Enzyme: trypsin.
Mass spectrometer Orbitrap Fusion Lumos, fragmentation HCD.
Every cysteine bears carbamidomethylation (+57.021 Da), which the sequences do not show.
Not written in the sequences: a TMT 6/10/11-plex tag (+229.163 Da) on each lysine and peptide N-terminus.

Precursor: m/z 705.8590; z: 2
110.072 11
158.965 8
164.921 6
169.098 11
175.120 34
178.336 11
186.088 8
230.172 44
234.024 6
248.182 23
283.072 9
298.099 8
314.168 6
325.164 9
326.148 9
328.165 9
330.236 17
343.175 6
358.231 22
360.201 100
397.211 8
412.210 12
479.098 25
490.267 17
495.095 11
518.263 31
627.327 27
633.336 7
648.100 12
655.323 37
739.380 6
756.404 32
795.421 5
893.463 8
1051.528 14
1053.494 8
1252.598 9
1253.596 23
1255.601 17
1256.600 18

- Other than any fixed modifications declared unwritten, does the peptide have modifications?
  No, nothing to report.

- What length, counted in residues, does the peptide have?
  Peptide length = 10 residues.

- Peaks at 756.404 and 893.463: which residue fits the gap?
  Observed 137.059, residue mass 137.059, matched to histidine (H).

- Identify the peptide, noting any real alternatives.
  QCHPALDGQR
How sure: very high, 99%

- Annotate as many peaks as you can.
    110.07 H immonium
  169.10 internal PA
  175.12 y1
  186.09 internal GQ
  230.17 intact tag
  298.10 internal CH
  330.24 a1
  343.18 y3-NH3
  358.23 b1
  360.20 y3
  397.21 internal PALD
  412.21 b5^2+
  490.27 a2
  518.26 b2
  627.33 a3
  655.32 b3
  739.38 y7-NH3
  756.40 y7
  893.46 y8
  1051.53 b7
  1053.49 y9

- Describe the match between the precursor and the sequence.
  The computed m/z is 705.8591; the error is therefore -0.2 ppm.

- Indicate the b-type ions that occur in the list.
  b1, b2, b3, b5 and b7.